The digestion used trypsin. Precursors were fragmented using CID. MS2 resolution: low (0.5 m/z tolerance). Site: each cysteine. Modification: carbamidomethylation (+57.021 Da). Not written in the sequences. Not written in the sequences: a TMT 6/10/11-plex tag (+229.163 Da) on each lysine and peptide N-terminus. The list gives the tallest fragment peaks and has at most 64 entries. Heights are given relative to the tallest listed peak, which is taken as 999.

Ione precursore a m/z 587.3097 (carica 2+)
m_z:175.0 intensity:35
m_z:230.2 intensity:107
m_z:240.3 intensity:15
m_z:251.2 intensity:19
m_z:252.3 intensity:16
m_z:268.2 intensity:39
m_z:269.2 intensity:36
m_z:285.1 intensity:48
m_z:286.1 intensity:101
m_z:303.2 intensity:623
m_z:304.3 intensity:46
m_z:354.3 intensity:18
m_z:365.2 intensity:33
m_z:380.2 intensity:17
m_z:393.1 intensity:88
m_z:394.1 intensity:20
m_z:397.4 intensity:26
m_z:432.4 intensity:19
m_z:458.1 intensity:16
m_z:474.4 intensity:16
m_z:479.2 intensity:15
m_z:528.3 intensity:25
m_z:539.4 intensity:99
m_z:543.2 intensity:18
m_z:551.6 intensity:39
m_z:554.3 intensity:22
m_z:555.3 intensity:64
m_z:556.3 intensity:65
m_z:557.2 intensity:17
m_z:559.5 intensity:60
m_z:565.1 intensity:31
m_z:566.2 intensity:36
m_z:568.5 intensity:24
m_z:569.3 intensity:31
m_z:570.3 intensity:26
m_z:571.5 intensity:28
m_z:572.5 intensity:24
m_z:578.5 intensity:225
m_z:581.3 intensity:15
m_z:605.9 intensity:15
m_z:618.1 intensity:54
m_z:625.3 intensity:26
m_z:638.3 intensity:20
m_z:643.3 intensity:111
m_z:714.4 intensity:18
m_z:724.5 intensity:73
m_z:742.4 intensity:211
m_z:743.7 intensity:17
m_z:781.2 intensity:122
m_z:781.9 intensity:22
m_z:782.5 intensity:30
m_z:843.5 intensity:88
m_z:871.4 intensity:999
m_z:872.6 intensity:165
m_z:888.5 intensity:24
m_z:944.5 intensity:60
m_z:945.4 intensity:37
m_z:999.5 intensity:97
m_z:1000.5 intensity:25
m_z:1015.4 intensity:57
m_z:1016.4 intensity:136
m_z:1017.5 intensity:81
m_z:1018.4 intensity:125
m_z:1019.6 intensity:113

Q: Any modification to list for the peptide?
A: No, none to report.

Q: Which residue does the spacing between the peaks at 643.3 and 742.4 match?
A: It works out to 99.1, which fits valine (V) (residue mass 99.1).

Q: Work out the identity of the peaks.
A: y1 +R at 175.0; y2 +Q at 303.2; y5 +SVE at 618.1; y6 +Y at 781.2; b1 +Y at 393.1; b2 +Y at 556.3; b3 +S at 643.3; b4 +V at 742.4; b5 +E at 871.4; b6 +Q at 999.5; y2-18 at 285.1; y2-17 at 286.1; b3-18 at 625.3; b4-18 at 724.5; a1 at 365.2; a2 at 528.3; precursor-18^2 at 578.5; b1 M+1 at 394.1; b2 M+1 at 557.2; b6 M+1 at 1000.5

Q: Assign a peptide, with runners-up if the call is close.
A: YYSVEQR (confidence 0.98)

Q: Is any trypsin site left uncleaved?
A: There are none.